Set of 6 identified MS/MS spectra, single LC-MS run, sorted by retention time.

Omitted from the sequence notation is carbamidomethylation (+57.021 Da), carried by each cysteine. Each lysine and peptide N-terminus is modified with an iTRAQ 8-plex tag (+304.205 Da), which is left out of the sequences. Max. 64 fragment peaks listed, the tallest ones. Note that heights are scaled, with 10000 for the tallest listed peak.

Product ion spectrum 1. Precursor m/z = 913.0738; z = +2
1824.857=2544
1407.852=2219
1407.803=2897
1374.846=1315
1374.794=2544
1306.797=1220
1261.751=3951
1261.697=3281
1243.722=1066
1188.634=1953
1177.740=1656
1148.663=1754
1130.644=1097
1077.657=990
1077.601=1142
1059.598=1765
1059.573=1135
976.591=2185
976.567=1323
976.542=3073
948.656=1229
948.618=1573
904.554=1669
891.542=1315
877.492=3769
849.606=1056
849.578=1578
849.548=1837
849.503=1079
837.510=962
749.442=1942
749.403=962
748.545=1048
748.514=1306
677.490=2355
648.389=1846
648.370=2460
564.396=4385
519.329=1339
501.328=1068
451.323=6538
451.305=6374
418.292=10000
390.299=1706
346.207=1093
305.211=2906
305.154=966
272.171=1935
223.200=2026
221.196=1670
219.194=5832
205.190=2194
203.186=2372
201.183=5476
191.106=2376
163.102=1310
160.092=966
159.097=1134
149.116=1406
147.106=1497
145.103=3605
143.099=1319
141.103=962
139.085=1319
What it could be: {"LTETQVTALLK": "confident"}
Modified residues: only the fixed ones; Bonds covered: 10 of 10
Peaks accounted for:
1824.857=2544 [unknown]
1407.852=2219 [y10]
1407.803=2897 [unknown]
1374.846=1315 [unknown]
1374.794=2544 [b10]
1306.797=1220 [y9]
1261.751=3951 [b9]
1261.697=3281 [unknown]
1243.722=1066 [b9-H2O]
1188.634=1953 [unknown]
1177.740=1656 [y8]
1148.663=1754 [b8]
1130.644=1097 [b8-H2O]
1077.657=990 [unknown]
1077.601=1142 [b7]
1059.598=1765 [b7-H2O]
1059.573=1135 [unknown]
976.591=2185 [unknown]
976.567=1323 [b6]
976.542=3073 [unknown]
948.656=1229 [y6]
948.618=1573 [unknown]
904.554=1669 [precursor-NH3^2]
891.542=1315 [unknown]
877.492=3769 [b5]
849.606=1056 [unknown]
849.578=1578 [y5]
849.548=1837 [unknown]
849.503=1079 [a5]
837.510=962 [unknown]
749.442=1942 [b4]
749.403=962 [unknown]
748.545=1048 [unknown]
748.514=1306 [y4]
677.490=2355 [y3]
648.389=1846 [b3]
648.370=2460 [unknown]
564.396=4385 [y2]
519.329=1339 [unknown]
501.328=1068 [b2-H2O]
451.323=6538 [y1]
451.305=6374 [unknown]
418.292=10000 [b1]
390.299=1706 [a1]
346.207=1093 [unknown]
305.211=2906 [unknown]
305.154=966 [unknown]
272.171=1935 [unknown]
223.200=2026 [unknown]
221.196=1670 [unknown]
219.194=5832 [unknown]
205.190=2194 [unknown]
203.186=2372 [unknown]
201.183=5476 [unknown]
191.106=2376 [unknown]
163.102=1310 [unknown]
160.092=966 [unknown]
159.097=1134 [unknown]
149.116=1406 [unknown]
147.106=1497 [unknown]
145.103=3605 [unknown]
143.099=1319 [unknown]
141.103=962 [unknown]
139.085=1319 [unknown]

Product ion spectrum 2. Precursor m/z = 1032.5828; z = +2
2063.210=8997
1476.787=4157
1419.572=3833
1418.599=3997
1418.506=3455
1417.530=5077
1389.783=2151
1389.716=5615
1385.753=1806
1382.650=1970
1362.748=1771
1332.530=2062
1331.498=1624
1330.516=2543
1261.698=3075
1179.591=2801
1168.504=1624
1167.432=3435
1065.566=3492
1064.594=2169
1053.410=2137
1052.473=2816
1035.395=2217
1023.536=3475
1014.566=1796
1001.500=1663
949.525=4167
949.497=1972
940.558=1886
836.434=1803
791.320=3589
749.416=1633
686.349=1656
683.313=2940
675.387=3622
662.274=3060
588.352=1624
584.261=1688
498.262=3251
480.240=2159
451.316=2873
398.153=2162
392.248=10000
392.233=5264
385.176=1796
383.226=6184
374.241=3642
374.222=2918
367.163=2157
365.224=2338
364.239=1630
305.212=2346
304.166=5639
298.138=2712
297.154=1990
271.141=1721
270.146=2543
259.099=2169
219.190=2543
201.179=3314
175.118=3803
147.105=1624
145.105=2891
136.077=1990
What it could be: {"SPVSPLDDISSLSLSSR": "fairly confident"}
Modified residues: only the fixed ones; Bonds covered: 7 of 16
Peaks accounted for:
2063.210=8997 [unknown]
1476.787=4157 [unknown]
1419.572=3833 [unknown]
1418.599=3997 [unknown]
1418.506=3455 [unknown]
1417.530=5077 [unknown]
1389.783=2151 [unknown]
1389.716=5615 [y13]
1385.753=1806 [unknown]
1382.650=1970 [unknown]
1362.748=1771 [unknown]
1332.530=2062 [unknown]
1331.498=1624 [unknown]
1330.516=2543 [unknown]
1261.698=3075 [unknown]
1179.591=2801 [y11]
1168.504=1624 [unknown]
1167.432=3435 [unknown]
1065.566=3492 [unknown]
1064.594=2169 [unknown]
1053.410=2137 [unknown]
1052.473=2816 [unknown]
1035.395=2217 [unknown]
1023.536=3475 [precursor-H2O^2]
1014.566=1796 [unknown]
1001.500=1663 [unknown]
949.525=4167 [y9]
949.497=1972 [unknown]
940.558=1886 [unknown]
836.434=1803 [y8]
791.320=3589 [unknown]
749.416=1633 [y7]
686.349=1656 [y13-H2O^2]
683.313=2940 [unknown]
675.387=3622 [b4]
662.274=3060 [unknown]
588.352=1624 [unknown]
584.261=1688 [unknown]
498.262=3251 [unknown]
480.240=2159 [unknown]
451.316=2873 [unknown]
398.153=2162 [unknown]
392.248=10000 [b1]
392.233=5264 [unknown]
385.176=1796 [unknown]
383.226=6184 [unknown]
374.241=3642 [unknown]
374.222=2918 [unknown]
367.163=2157 [unknown]
365.224=2338 [unknown]
364.239=1630 [unknown]
305.212=2346 [whole tag]
304.166=5639 [unknown]
298.138=2712 [unknown]
297.154=1990 [unknown]
271.141=1721 [unknown]
270.146=2543 [unknown]
259.099=2169 [unknown]
219.190=2543 [unknown]
201.179=3314 [unknown]
175.118=3803 [y1]
147.105=1624 [unknown]
145.105=2891 [unknown]
136.077=1990 [unknown]

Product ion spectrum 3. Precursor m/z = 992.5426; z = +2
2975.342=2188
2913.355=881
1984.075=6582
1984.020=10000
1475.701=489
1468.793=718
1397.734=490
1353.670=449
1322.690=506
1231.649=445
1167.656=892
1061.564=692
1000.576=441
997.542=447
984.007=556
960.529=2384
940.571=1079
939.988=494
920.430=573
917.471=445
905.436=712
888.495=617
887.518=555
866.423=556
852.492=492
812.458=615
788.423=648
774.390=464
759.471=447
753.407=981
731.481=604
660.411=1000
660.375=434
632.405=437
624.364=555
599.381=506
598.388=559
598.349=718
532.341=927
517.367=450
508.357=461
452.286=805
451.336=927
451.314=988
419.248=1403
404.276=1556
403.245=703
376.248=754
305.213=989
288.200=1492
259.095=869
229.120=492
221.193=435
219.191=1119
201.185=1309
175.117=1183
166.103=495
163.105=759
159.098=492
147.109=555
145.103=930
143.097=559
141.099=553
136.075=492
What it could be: {"FATEVAGVQDLGM(ox)LGR": "fairly confident"}
Modified residues: oxidation on M13; Bonds covered: 7 of 15
Peaks accounted for:
2975.342=2188 [unknown]
2913.355=881 [unknown]
1984.075=6582 [unknown]
1984.020=10000 [unknown]
1475.701=489 [unknown]
1468.793=718 [unknown]
1397.734=490 [y14-CH4SO]
1353.670=449 [unknown]
1322.690=506 [b10]
1231.649=445 [y12]
1167.656=892 [unknown]
1061.564=692 [unknown]
1000.576=441 [unknown]
997.542=447 [y10-CH4SO]
984.007=556 [precursor-NH3^2]
960.529=2384 [precursor-CH4SO^2]
940.571=1079 [unknown]
939.988=494 [unknown]
920.430=573 [unknown]
917.471=445 [unknown]
905.436=712 [y8]
888.495=617 [unknown]
887.518=555 [unknown]
866.423=556 [unknown]
852.492=492 [b5]
812.458=615 [unknown]
788.423=648 [unknown]
774.390=464 [unknown]
759.471=447 [unknown]
753.407=981 [b4]
731.481=604 [unknown]
660.411=1000 [unknown]
660.375=434 [unknown]
632.405=437 [unknown]
624.364=555 [b3]
599.381=506 [unknown]
598.388=559 [unknown]
598.349=718 [unknown]
532.341=927 [unknown]
517.367=450 [unknown]
508.357=461 [unknown]
452.286=805 [b1]
451.336=927 [unknown]
451.314=988 [unknown]
419.248=1403 [unknown]
404.276=1556 [unknown]
403.245=703 [unknown]
376.248=754 [unknown]
305.213=989 [whole tag]
288.200=1492 [unknown]
259.095=869 [unknown]
229.120=492 [unknown]
221.193=435 [unknown]
219.191=1119 [unknown]
201.185=1309 [unknown]
175.117=1183 [y1]
166.103=495 [unknown]
163.105=759 [unknown]
159.098=492 [unknown]
147.109=555 [unknown]
145.103=930 [unknown]
143.097=559 [unknown]
141.099=553 [unknown]
136.075=492 [unknown]

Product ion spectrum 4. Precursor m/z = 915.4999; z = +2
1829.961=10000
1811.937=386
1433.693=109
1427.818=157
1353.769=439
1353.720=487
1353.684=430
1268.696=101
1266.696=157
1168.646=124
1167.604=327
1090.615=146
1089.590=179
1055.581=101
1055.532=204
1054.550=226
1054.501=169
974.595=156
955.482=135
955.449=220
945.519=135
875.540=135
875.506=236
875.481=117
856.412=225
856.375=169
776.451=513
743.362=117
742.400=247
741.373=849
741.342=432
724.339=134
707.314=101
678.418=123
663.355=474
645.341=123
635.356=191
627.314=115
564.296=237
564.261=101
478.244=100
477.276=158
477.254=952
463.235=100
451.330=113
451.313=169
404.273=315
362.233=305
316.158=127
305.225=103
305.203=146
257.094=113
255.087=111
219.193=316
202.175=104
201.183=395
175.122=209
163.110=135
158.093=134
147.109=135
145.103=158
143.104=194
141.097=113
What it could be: {"GDSVIVVDNFFTGR": "confident"}
Modified residues: only the fixed ones; Bonds covered: 10 of 13
Peaks accounted for:
1829.961=10000 [unknown]
1811.937=386 [unknown]
1433.693=109 [unknown]
1427.818=157 [unknown]
1353.769=439 [unknown]
1353.720=487 [y12]
1353.684=430 [unknown]
1268.696=101 [unknown]
1266.696=157 [y11]
1168.646=124 [unknown]
1167.604=327 [y10]
1090.615=146 [unknown]
1089.590=179 [b8]
1055.581=101 [unknown]
1055.532=204 [unknown]
1054.550=226 [y9]
1054.501=169 [unknown]
974.595=156 [b7]
955.482=135 [unknown]
955.449=220 [y8]
945.519=135 [unknown]
875.540=135 [unknown]
875.506=236 [b6]
875.481=117 [unknown]
856.412=225 [unknown]
856.375=169 [unknown]
776.451=513 [b5]
743.362=117 [unknown]
742.400=247 [unknown]
741.373=849 [y6]
741.342=432 [unknown]
724.339=134 [y6-NH3]
707.314=101 [unknown]
678.418=123 [unknown]
663.355=474 [b4]
645.341=123 [b4-H2O]
635.356=191 [unknown]
627.314=115 [y5]
564.296=237 [b3]
564.261=101 [unknown]
478.244=100 [y8^2]
477.276=158 [unknown]
477.254=952 [b2]
463.235=100 [y4-NH3]
451.330=113 [unknown]
451.313=169 [unknown]
404.273=315 [unknown]
362.233=305 [b1]
316.158=127 [y3-NH3]
305.225=103 [unknown]
305.203=146 [unknown]
257.094=113 [unknown]
255.087=111 [unknown]
219.193=316 [unknown]
202.175=104 [unknown]
201.183=395 [unknown]
175.122=209 [y1]
163.110=135 [unknown]
158.093=134 [y1-NH3]
147.109=135 [unknown]
145.103=158 [unknown]
143.104=194 [unknown]
141.097=113 [unknown]

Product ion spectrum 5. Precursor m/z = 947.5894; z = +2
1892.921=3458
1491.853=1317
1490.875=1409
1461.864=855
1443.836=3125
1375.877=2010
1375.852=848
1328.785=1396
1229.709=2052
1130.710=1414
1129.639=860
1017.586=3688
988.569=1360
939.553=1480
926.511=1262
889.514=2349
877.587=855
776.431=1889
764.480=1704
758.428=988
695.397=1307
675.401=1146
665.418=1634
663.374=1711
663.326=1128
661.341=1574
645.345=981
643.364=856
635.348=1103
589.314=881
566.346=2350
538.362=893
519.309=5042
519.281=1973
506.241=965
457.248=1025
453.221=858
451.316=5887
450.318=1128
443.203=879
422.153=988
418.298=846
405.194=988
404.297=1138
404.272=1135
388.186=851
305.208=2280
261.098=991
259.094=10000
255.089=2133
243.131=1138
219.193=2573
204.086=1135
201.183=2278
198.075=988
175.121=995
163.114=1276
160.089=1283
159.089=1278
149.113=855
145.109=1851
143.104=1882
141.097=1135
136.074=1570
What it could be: {"VDGSLLQLVVDK": "confident"}
Modified residues: only the fixed ones; Bonds covered: 10 of 11
Peaks accounted for:
1892.921=3458 [unknown]
1491.853=1317 [unknown]
1490.875=1409 [y11]
1461.864=855 [unknown]
1443.836=3125 [b11]
1375.877=2010 [unknown]
1375.852=848 [y10]
1328.785=1396 [b10]
1229.709=2052 [unknown]
1130.710=1414 [unknown]
1129.639=860 [unknown]
1017.586=3688 [b7]
988.569=1360 [unknown]
939.553=1480 [unknown]
926.511=1262 [unknown]
889.514=2349 [b6]
877.587=855 [unknown]
776.431=1889 [b5]
764.480=1704 [y4]
758.428=988 [b5-H2O]
695.397=1307 [unknown]
675.401=1146 [unknown]
665.418=1634 [y3]
663.374=1711 [b4]
663.326=1128 [unknown]
661.341=1574 [unknown]
645.345=981 [b4-H2O]
643.364=856 [unknown]
635.348=1103 [unknown]
589.314=881 [unknown]
566.346=2350 [y2]
538.362=893 [unknown]
519.309=5042 [b2]
519.281=1973 [unknown]
506.241=965 [unknown]
457.248=1025 [unknown]
453.221=858 [unknown]
451.316=5887 [y1]
450.318=1128 [unknown]
443.203=879 [unknown]
422.153=988 [unknown]
418.298=846 [unknown]
405.194=988 [unknown]
404.297=1138 [unknown]
404.272=1135 [unknown]
388.186=851 [unknown]
305.208=2280 [unknown]
261.098=991 [unknown]
259.094=10000 [unknown]
255.089=2133 [unknown]
243.131=1138 [unknown]
219.193=2573 [unknown]
204.086=1135 [unknown]
201.183=2278 [unknown]
198.075=988 [unknown]
175.121=995 [unknown]
163.114=1276 [unknown]
160.089=1283 [unknown]
159.089=1278 [unknown]
149.113=855 [unknown]
145.109=1851 [unknown]
143.104=1882 [unknown]
141.097=1135 [unknown]
136.074=1570 [unknown]

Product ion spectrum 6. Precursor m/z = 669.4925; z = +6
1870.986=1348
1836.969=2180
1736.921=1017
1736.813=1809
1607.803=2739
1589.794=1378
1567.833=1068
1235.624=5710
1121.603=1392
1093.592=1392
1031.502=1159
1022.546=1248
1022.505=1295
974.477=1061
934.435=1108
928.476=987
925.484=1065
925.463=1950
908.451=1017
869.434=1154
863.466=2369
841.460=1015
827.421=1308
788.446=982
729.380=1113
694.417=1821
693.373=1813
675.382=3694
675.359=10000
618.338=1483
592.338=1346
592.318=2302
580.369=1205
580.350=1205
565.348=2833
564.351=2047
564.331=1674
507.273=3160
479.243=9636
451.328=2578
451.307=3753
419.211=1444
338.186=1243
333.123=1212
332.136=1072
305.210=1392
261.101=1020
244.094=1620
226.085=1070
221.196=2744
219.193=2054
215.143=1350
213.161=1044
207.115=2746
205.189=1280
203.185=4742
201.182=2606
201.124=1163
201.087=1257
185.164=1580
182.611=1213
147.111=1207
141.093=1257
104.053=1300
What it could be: {"SDFRDPVNIGSDEMVSMNEMAEIVLSFENK": "fairly confident"}
Modified residues: only the fixed ones; Bonds covered: 12 of 29
Peaks accounted for:
1870.986=1348 [unknown]
1836.969=2180 [unknown]
1736.921=1017 [unknown]
1736.813=1809 [b13]
1607.803=2739 [b12]
1589.794=1378 [b12-H2O]
1567.833=1068 [y11-NH3]
1235.624=5710 [b8]
1121.603=1392 [b7]
1093.592=1392 [a7]
1031.502=1159 [unknown]
1022.546=1248 [unknown]
1022.505=1295 [b6]
974.477=1061 [unknown]
934.435=1108 [b14^2]
928.476=987 [unknown]
925.484=1065 [unknown]
925.463=1950 [b5]
908.451=1017 [b5-NH3]
869.434=1154 [unknown]
863.466=2369 [unknown]
841.460=1015 [y4]
827.421=1308 [unknown]
788.446=982 [unknown]
729.380=1113 [unknown]
694.417=1821 [y3]
693.373=1813 [unknown]
675.382=3694 [unknown]
675.359=10000 [unknown]
618.338=1483 [unknown]
592.338=1346 [unknown]
592.318=2302 [unknown]
580.369=1205 [unknown]
580.350=1205 [unknown]
565.348=2833 [y2]
564.351=2047 [unknown]
564.331=1674 [unknown]
507.273=3160 [b2]
479.243=9636 [unknown]
451.328=2578 [unknown]
451.307=3753 [y1]
419.211=1444 [unknown]
338.186=1243 [unknown]
333.123=1212 [SMN internal]
332.136=1072 [unknown]
305.210=1392 [whole tag]
261.101=1020 [unknown]
244.094=1620 [unknown]
226.085=1070 [unknown]
221.196=2744 [unknown]
219.193=2054 [unknown]
215.143=1350 [unknown]
213.161=1044 [unknown]
207.115=2746 [unknown]
205.189=1280 [unknown]
203.185=4742 [unknown]
201.182=2606 [unknown]
201.124=1163 [unknown]
201.087=1257 [unknown]
185.164=1580 [unknown]
182.611=1213 [unknown]
147.111=1207 [unknown]
141.093=1257 [unknown]
104.053=1300 [M immonium]

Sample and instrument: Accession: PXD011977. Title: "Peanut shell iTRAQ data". Sample from Arachis hypogaea. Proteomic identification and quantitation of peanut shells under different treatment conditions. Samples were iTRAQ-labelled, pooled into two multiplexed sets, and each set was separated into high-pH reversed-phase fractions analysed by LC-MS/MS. The sample: run type: fraction series; material: shell; extract: high-pH reversed-phase peptide fraction; itraq channels: mixed treatment conditions. Protease used: trypsin. Acquisition instrument: TripleTOF 5600.